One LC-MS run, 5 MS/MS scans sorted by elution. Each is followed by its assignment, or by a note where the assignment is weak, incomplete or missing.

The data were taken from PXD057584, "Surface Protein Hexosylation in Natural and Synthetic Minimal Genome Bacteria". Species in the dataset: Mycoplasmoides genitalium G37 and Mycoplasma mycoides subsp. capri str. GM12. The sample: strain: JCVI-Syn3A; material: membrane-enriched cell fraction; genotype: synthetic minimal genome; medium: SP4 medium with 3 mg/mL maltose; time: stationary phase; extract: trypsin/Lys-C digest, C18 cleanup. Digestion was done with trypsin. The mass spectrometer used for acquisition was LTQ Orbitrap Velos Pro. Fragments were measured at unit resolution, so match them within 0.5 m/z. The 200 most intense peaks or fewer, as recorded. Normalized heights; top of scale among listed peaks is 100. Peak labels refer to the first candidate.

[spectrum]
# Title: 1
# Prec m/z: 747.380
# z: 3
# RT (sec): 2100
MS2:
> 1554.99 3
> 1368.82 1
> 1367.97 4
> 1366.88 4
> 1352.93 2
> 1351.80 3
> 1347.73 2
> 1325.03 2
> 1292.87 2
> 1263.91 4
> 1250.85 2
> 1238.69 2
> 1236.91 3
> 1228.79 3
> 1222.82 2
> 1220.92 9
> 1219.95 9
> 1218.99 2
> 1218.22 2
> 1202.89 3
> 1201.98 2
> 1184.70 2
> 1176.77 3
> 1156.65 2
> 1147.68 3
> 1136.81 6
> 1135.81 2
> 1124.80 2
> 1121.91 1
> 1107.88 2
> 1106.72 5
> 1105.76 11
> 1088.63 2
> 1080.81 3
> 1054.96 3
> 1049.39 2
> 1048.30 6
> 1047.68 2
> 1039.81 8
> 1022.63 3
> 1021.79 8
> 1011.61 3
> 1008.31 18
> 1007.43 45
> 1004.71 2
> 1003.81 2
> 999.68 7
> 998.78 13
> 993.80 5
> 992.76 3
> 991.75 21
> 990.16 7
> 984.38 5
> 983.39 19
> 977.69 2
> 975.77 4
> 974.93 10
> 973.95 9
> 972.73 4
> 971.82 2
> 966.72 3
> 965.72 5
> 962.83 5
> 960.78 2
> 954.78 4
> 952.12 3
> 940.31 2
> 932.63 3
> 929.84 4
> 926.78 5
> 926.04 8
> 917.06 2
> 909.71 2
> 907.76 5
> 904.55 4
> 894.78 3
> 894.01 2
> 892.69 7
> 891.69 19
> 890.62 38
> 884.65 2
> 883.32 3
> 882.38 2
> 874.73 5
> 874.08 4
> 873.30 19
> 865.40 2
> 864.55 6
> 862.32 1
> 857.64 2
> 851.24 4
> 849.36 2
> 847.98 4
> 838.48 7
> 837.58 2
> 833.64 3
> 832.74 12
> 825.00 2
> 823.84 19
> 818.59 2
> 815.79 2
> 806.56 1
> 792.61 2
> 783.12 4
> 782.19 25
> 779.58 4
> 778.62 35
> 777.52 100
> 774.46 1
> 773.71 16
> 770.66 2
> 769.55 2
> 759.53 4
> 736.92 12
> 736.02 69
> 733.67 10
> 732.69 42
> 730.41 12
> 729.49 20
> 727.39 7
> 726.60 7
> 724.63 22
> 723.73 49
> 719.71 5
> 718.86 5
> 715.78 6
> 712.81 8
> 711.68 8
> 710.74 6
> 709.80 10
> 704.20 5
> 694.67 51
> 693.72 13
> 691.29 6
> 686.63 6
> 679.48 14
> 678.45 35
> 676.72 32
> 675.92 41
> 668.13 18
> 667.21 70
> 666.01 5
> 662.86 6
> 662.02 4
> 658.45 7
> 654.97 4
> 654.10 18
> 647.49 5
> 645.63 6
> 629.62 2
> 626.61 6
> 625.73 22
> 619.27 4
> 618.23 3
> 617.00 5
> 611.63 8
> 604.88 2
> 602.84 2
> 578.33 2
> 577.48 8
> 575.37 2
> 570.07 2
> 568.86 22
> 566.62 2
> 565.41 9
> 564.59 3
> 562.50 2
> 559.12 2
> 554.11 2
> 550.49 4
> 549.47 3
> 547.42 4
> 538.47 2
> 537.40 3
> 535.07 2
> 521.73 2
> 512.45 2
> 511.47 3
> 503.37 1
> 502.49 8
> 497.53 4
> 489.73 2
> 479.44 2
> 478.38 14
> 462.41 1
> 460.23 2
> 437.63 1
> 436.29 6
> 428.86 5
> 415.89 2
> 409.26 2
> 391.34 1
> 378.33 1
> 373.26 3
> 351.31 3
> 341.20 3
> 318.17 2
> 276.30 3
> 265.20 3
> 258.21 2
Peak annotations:
ion	m/z
y2	276.30
y4	478.38
y5	577.48
y6	678.45
y7	777.52
y8	890.62
y9	991.75
y10	1105.76
y11	1219.95
y12	1366.88
y14	1554.99
y18^2+	1007.43
y19^3+	709.80
b4	436.29
b5	549.47
b9	1021.79
b11^2+	625.73
b12^2+	675.92
b13^2+	732.69
b14^2+	782.19
b15^2+	832.74
b18^2+	983.39
b12-H2O^2+	667.21
b13-H2O^2+	723.73
b16-H2O^2+	873.30
b7 or b14-NH3^2+	773.71
y4 isotope	479.44
y5 isotope	578.33
y6 isotope	679.48
y7 isotope	778.62
y8 isotope	891.69
y9 isotope	992.76
b9 isotope	1022.63
y10 isotope	1106.72
y11 isotope	1220.92
Best candidate: [Carbamidomethyl]-GIAHIHSTFNNTIVTVSDEK
Certainty: 60%
Alternatives: GIAH[Carbamidomethyl]IHSTFNNTIVTVSDEK, probability 10%

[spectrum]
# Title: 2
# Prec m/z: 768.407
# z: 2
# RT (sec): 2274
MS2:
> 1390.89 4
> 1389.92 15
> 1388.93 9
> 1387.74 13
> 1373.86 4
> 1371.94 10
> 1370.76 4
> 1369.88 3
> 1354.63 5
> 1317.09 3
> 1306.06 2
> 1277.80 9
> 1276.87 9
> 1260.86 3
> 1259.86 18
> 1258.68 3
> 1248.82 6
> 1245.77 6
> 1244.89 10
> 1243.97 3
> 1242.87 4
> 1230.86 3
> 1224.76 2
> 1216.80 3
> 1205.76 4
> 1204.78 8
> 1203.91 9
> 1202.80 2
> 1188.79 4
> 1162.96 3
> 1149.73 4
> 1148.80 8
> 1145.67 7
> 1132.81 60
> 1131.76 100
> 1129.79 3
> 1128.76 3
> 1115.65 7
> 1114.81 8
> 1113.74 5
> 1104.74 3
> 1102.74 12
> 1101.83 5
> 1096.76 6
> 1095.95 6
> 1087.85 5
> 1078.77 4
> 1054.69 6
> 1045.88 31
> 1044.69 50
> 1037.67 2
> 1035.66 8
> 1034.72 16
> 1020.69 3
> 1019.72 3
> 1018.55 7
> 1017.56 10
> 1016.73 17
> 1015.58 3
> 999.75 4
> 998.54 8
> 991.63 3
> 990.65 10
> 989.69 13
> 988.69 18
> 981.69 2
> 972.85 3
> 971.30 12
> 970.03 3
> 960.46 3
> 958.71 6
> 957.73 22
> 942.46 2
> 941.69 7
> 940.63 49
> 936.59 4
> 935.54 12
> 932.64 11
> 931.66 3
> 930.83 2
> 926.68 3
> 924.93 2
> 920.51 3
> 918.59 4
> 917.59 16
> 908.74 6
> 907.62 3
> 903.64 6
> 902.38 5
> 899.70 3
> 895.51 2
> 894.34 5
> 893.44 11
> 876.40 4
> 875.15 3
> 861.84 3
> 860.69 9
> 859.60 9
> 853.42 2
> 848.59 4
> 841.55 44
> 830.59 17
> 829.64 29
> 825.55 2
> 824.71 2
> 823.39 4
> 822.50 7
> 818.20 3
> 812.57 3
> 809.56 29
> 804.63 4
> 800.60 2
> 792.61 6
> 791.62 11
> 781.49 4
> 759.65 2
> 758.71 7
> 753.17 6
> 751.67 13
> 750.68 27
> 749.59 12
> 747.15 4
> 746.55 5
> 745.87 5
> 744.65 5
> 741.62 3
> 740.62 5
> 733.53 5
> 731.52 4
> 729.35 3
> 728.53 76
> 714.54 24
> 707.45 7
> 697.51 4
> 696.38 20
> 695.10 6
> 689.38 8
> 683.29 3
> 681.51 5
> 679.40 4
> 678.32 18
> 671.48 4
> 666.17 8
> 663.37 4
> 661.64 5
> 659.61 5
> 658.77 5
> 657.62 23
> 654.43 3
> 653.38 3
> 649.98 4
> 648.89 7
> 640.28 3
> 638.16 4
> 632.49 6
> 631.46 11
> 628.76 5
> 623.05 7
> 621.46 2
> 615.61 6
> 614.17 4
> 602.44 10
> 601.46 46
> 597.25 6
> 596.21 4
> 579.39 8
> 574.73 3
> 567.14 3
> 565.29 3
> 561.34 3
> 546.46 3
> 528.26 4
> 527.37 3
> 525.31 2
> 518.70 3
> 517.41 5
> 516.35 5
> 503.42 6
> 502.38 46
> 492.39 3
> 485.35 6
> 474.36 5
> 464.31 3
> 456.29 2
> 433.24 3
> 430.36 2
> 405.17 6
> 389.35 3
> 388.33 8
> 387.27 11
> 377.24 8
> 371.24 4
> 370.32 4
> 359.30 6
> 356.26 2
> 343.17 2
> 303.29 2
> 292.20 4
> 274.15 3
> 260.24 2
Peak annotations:
ion	m/z
y2	260.24
y4	502.38
y5	601.46
y6	714.54
y7	829.64
y8	957.73
y9	1044.69
y10	1131.76
y11	1244.89
b3	292.20
b5	492.39
b6	579.39
b7	707.45
b8	822.50
b9	935.54
b10	1034.72
b12	1276.87
b13	1389.92
y8-NH3	940.63
b4-H2O	387.27
b5-H2O	474.36
b9-H2O	917.59
b10-H2O	1016.73
b12-NH3	1259.86
b13-H2O or y13-NH3	1371.94
y4 isotope	503.42
y5 isotope	602.44
b8 isotope	823.39
y7 isotope	830.59
b9 isotope	936.59
y8-NH3 isotope	941.69
y8 isotope	958.71
b10-H2O isotope	1017.56
b10 isotope	1035.66
y9 isotope	1045.88
y10 isotope	1132.81
y11 isotope	1245.77
b12-NH3 isotope	1260.86
b12 isotope	1277.80
b13 isotope	1390.89
Best candidate: FGSISSQDIVNQLK
Certainty: 99%
Alternatives: nothing close
Elemental formula: C67H110N18O23

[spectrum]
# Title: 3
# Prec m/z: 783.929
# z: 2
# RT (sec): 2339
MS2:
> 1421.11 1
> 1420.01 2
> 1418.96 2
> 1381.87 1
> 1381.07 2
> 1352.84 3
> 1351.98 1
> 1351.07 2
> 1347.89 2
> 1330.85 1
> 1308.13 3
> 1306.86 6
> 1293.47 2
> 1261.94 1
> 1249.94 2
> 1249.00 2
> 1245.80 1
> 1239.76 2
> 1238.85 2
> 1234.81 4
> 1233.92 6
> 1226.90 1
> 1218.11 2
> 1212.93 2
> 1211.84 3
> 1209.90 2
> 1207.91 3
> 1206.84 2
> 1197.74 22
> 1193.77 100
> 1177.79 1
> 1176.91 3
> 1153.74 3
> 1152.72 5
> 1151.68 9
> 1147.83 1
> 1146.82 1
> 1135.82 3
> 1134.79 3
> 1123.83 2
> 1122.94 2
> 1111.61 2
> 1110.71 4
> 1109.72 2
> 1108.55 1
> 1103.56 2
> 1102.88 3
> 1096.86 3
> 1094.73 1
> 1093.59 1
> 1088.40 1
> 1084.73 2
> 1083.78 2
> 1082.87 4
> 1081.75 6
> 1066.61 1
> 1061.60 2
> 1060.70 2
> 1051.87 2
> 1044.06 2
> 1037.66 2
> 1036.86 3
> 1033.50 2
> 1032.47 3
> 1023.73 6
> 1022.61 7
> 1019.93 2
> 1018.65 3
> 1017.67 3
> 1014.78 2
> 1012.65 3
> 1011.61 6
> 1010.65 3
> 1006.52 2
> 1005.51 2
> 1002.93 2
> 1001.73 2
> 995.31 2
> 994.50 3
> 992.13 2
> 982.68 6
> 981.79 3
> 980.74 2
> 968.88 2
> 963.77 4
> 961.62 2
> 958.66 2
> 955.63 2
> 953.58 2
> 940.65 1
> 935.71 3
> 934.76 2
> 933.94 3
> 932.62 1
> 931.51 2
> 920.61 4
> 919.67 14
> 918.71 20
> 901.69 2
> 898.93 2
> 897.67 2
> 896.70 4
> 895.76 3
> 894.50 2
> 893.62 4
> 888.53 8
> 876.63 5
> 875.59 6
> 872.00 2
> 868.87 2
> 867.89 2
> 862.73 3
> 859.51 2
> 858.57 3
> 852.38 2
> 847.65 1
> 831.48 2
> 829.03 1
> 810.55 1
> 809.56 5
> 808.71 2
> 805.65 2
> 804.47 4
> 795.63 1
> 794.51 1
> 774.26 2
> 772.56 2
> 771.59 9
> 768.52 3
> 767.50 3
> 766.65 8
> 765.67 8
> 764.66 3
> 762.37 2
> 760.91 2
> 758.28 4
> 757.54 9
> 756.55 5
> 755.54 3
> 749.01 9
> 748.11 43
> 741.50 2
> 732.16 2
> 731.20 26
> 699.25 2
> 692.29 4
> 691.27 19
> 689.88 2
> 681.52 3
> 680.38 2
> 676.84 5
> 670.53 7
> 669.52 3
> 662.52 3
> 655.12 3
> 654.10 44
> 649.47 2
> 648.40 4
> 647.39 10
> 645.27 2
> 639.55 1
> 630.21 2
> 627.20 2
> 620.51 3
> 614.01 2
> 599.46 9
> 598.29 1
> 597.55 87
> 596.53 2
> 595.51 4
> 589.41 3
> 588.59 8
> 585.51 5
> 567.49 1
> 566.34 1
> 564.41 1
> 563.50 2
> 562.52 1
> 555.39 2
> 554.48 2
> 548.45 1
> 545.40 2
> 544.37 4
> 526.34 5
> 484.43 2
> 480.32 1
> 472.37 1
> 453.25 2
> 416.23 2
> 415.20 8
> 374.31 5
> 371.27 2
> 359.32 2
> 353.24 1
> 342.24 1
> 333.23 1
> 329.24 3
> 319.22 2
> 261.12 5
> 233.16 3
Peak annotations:
ion	m/z
y11	1193.77
y11^2+	597.55
y12^2+	654.10
b2	261.12
b3	374.31
a2	233.16
Best candidate: FLLPNSSNVYLTAK
Certainty: 95%
Alternatives: nothing close
Elemental formula: C73H115N17O21

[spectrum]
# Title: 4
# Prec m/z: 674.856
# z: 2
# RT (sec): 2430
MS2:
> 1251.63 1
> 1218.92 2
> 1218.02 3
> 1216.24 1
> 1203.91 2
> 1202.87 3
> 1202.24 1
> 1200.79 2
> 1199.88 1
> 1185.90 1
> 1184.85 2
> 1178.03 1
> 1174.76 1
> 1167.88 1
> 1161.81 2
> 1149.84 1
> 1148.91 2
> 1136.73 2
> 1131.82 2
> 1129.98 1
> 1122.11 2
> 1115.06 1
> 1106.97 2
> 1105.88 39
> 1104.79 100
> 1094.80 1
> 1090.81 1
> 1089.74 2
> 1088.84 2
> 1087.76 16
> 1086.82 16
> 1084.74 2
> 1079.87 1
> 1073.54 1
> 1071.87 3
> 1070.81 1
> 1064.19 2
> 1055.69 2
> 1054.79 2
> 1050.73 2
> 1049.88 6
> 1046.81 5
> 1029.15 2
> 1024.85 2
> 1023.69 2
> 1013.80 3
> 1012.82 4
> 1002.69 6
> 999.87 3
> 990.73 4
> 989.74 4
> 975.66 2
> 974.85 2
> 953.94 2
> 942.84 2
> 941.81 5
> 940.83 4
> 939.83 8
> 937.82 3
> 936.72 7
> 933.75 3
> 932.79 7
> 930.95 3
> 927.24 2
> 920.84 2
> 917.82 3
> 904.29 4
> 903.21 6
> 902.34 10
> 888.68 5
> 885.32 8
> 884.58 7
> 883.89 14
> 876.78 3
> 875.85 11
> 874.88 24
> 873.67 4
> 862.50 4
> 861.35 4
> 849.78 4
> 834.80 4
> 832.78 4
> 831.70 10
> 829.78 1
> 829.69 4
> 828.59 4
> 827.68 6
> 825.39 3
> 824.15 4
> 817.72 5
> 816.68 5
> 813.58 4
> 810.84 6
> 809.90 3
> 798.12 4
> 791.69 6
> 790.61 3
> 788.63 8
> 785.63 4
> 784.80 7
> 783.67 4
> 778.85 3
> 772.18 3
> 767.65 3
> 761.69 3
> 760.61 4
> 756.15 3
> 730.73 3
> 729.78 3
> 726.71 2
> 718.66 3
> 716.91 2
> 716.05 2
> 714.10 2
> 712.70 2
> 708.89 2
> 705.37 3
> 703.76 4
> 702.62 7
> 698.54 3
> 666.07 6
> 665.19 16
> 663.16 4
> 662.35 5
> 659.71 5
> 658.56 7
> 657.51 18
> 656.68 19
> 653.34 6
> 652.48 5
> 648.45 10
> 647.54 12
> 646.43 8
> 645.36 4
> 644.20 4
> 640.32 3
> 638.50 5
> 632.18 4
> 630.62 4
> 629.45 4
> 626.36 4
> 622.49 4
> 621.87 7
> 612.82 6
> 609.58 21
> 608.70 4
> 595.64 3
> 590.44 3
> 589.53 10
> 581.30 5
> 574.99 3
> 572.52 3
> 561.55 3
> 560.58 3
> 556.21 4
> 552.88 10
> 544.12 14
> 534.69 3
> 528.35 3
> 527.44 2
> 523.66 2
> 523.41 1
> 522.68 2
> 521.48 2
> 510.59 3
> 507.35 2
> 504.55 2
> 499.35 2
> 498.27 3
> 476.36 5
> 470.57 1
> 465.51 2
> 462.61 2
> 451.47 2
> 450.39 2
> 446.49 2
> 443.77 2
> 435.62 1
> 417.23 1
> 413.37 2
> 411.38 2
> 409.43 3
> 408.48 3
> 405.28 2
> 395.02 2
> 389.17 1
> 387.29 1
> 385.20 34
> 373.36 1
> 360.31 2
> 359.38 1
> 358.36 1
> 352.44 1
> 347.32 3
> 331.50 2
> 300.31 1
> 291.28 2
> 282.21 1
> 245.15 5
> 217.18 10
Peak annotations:
ion	m/z
y3	347.32
y4	476.36
y5	589.53
y6	702.62
y7	831.70
y8	932.79
y9	989.74
y10	1104.79
y10^2+	552.88
y11^2+	609.58
b6	647.54
b7	760.61
b8	873.67
b9	1002.69
b10	1089.74
b11	1202.87
y10-H2O	1086.82
y10-NH3	1087.76
y10-H2O^2+	544.12
b6-H2O	629.45
a2	217.18
y5 isotope	590.44
y6 isotope	703.76
b7 isotope	761.69
y7 isotope	832.78
y8 isotope	933.75
y10-NH3 isotope	1088.84
b10 isotope	1090.81
y10 isotope	1105.88
b11 isotope	1203.91
Best candidate: MLN[Deamidated]GTELLESIK
Certainty: 95%
Alternatives: nothing close
Elemental formula: C58H101N13O21S

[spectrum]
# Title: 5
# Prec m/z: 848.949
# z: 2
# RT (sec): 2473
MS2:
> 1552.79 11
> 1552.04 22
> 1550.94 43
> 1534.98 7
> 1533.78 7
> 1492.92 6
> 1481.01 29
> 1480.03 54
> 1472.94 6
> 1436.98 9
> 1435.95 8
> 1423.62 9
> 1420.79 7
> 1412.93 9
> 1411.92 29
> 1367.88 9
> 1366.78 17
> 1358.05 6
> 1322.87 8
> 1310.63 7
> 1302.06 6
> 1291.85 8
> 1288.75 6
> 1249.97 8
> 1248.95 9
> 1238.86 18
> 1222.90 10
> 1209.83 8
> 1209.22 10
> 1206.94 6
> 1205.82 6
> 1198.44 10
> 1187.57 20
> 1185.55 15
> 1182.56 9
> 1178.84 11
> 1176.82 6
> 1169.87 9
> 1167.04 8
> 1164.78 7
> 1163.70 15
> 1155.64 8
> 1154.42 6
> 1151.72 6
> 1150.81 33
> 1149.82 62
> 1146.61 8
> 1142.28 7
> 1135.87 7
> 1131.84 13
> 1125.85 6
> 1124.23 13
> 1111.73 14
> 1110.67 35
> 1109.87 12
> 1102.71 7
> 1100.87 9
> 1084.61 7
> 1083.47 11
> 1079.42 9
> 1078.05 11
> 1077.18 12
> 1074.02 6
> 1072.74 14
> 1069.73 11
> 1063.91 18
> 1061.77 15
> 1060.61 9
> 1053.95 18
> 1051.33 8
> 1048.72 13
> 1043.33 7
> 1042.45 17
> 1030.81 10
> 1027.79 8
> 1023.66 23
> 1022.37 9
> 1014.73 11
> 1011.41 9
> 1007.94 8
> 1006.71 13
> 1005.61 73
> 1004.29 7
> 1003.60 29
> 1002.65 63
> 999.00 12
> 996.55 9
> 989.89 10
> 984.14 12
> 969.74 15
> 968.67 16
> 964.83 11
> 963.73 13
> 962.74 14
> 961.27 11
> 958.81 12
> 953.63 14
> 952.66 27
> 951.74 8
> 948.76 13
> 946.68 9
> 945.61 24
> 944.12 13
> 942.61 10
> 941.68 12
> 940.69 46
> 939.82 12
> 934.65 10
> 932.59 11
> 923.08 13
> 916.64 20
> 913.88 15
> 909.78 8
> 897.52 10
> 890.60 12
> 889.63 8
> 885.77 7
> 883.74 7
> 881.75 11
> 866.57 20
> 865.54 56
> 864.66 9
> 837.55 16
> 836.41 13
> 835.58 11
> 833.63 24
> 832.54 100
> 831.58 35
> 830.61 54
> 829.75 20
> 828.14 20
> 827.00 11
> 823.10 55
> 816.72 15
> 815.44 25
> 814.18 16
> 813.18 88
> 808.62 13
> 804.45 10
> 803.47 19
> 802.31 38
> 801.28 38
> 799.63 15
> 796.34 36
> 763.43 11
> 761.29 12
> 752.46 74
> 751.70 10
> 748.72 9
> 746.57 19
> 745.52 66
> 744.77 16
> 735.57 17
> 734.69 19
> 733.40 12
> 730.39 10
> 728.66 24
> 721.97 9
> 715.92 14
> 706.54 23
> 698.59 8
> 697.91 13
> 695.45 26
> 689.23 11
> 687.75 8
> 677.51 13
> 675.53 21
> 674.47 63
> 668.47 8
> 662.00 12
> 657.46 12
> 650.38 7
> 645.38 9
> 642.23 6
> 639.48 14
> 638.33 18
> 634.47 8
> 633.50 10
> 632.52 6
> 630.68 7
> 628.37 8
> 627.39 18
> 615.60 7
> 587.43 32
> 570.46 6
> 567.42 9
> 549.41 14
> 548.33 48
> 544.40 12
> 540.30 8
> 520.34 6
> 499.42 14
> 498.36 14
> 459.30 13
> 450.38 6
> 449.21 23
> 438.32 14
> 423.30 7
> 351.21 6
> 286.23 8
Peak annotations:
ion	m/z
y4	459.30
y5	587.43
y6	674.47
y7	745.52
y8	832.54
y9	945.61
y10	1002.65
y11	1149.82
y13	1411.92
b2	286.23
b3	449.21
b4	548.33
b5	695.45
b6	752.46
b7	865.54
b8	952.66
b9	1023.66
b10	1110.67
b12	1366.78
b14	1550.94
y5-NH3	570.46
y6-NH3	657.46
b5-H2O	677.51
b9-H2O	1005.61
b14-NH3	1533.78
a4	520.34
b3 isotope	450.38
b4 isotope	549.41
y6 isotope	675.53
y7 isotope	746.57
y8 isotope	833.63
b7 isotope	866.57
y9 isotope	946.68
b8 isotope	953.63
y10 isotope	1003.60
b9-H2O isotope	1006.71
b10 isotope	1111.73
y11 isotope	1150.81
b12 isotope	1367.88
y13 isotope	1412.93
b14-NH3 isotope	1534.98
b14 isotope	1552.04
Best candidate: [Carbamidomethyl]-DIYVFGLSASQQLAK
Certainty: 70%
Alternatives: nothing close